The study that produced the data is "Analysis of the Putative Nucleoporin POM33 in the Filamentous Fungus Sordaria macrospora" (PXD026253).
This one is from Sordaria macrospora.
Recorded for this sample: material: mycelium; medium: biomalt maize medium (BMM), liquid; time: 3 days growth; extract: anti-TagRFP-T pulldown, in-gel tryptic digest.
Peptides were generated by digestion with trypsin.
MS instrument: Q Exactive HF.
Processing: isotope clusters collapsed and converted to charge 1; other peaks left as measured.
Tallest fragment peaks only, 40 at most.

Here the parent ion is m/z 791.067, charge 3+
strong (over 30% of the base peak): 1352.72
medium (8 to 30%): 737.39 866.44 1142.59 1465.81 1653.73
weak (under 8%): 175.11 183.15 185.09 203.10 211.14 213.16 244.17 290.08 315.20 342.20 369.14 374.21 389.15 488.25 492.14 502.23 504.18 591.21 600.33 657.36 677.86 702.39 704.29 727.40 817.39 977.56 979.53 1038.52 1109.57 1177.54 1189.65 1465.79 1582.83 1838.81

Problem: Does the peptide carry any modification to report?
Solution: Modified: yes (carbamidomethylation on C5).

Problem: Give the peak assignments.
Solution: 244.17 [y2 +PK], 315.20 [y3 +A], 600.33 [y6 +GID], 737.39 [y7 +H], 866.44 [y8 +E], 979.53 [y9 +L], 1142.59 [y10 +Y], 1352.72 [y12 +PL], 1465.81 [y13 +I], 203.10 [b2 +TT], 185.09 [b2-H2O], 175.11 [a2], 183.15 [internal-IP-CO], 211.14 [internal-IP], 213.16 [internal-VI], 290.08 [internal-C[+57.0215]E], 342.20 [internal-EVI], 374.21 [internal-PLY], 389.15 [internal-C[+57.0215]EV], 492.14 [internal-SDC[+57.0215]E], 502.23 [internal-C[+57.0215]EVI], 504.18 [internal-DC[+57.0215]EV]

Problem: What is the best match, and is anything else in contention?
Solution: TTSDC[+57.0215]EVIIPLYLEHGIDAPK
How sure: near certain, 99%